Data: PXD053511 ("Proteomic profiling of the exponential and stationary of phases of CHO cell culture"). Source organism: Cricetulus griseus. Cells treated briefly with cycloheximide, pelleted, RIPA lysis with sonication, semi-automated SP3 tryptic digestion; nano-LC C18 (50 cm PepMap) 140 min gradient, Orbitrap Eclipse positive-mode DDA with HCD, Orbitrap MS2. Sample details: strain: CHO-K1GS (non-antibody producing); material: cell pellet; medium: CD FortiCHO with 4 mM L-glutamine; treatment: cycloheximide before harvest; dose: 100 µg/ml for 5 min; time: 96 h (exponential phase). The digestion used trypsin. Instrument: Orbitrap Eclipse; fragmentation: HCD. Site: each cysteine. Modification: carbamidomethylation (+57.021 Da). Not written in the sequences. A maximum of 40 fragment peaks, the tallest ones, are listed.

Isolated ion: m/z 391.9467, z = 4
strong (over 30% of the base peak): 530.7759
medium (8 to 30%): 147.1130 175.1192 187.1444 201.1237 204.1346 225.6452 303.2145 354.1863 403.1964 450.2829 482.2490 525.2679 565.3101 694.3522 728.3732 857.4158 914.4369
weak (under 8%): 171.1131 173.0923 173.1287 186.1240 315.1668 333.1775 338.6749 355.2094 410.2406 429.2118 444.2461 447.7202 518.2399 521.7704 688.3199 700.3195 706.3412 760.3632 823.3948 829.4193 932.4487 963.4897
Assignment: QGKLDEAEEDFKR
P(correct): 99%
Mods: none; Elemental formula: C66H105N19O25; Precursor error: +3.1 ppm; Cleavages seen: 7 of 12; Observed mass: 1563.758 Da; Order not shown by the fragments: Q1-E6
Matched peaks: 175.1192 [y1], 303.2145 [y2], 450.2829 [y3], 225.6452 [y3^2], 565.3101 [y4], 694.3522 [y5], 823.3948 [y6], 447.7202 [y7^2], 338.6749 [y5-18^2], 403.1964 [y6-18^2], 410.2406 [b4-17], 525.2679 [b5-17]